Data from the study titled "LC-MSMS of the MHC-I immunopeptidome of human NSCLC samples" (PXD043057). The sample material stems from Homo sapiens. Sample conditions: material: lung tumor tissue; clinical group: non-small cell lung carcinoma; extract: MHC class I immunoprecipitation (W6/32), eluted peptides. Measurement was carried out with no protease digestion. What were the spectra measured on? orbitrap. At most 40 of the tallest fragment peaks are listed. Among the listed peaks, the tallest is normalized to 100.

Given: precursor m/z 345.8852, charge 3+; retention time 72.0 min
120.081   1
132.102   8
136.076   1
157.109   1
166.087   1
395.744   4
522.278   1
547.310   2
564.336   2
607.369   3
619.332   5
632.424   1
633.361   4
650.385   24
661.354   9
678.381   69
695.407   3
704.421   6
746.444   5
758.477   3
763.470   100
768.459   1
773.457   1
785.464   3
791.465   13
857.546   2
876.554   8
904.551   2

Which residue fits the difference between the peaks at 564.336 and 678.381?
Spacing 114.045 -> asparagine (N), residue mass 114.043.

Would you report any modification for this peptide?
None.

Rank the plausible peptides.
RPRPGNILL
Probability correct: 95%

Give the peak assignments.
y1+ (132.10); internal-PRPGN (522.28); b5-NH3+ (547.31); b5+ (564.34); a6+ (650.39); b6-NH3+ (661.35); b6+ (678.38); a7+ (763.47); b7-H2O+ (773.46); b7+ (791.47); a8+ (876.55); b8+ (904.55)

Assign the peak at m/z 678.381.
The peak at m/z 678.381 is the ion b6+, which here means the first 6 residues (RPRPGN), charge 1+.

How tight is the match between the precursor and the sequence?
Theoretical m/z 345.8856; mass error -1.1 ppm.